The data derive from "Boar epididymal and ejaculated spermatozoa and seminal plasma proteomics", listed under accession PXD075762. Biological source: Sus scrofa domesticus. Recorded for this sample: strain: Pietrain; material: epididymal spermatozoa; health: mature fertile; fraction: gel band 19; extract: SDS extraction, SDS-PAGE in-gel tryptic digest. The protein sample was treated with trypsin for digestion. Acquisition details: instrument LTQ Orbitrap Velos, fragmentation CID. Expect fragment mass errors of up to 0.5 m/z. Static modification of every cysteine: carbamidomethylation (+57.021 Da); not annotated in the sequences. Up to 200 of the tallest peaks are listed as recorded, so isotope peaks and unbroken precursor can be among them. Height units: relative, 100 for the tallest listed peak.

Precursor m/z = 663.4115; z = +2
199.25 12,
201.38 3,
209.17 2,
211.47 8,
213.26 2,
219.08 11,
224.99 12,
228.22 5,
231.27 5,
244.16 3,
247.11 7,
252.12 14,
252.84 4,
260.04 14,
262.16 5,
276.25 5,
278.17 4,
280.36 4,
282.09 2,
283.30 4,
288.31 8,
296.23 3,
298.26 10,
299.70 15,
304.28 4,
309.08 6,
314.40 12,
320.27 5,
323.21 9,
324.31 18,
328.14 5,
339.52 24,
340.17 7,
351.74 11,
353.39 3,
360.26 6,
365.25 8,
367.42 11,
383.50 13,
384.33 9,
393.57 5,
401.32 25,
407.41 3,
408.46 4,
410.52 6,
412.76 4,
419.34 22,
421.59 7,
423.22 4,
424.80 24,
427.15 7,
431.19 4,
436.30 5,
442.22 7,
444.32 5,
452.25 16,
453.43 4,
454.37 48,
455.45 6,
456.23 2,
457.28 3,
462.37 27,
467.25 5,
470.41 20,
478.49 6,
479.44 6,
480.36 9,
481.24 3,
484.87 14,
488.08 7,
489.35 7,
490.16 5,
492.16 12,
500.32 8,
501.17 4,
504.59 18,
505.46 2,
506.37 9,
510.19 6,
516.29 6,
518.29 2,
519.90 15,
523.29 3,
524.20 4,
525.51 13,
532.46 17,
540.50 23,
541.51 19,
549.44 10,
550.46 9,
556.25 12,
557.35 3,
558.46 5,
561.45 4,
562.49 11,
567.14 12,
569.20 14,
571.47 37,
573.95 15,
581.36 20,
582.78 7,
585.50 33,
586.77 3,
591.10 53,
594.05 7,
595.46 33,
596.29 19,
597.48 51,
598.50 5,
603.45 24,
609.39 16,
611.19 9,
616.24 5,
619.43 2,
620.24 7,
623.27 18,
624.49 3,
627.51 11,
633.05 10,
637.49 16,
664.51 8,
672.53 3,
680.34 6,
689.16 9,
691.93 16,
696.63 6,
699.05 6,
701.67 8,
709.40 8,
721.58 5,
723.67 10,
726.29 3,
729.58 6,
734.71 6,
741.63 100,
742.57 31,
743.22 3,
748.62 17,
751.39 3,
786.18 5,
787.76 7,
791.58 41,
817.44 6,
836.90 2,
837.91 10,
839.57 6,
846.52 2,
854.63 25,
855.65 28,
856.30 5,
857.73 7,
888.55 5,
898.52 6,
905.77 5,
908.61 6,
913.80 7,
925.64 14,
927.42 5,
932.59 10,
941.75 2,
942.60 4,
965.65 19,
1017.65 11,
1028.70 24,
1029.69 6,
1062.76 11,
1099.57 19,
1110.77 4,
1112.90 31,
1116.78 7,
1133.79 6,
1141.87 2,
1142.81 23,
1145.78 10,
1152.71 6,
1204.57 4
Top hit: ALLSSLSGPVLLR
Confidence: almost certain
Modified residues: none | Molecular formula: C60H108N16O17 | Monoisotopic mass: 1324.8078 Da | Precursor error: +0.5 ppm | Explained intensity: 25% | Organism: Sus scrofa | Stretches of unproven order: A1-L2, L12-R13
Peaks accounted for:
280.36	b3-H2O
288.31	y2
298.26	b3
401.32	y3
444.32	a5
454.37	b5-H2O
455.45	b5-H2O isotope
500.32	y4
571.47	y11²⁺
585.50	b6
597.48	y5
598.50	y5 isotope
637.49	y6-NH3
672.53	b7
729.58	b8
741.63	y7
742.57	y7 isotope
854.63	y8
925.64	b10
941.75	y9
1028.70	y10
1029.69	y10 isotope
1133.79	b12-H2O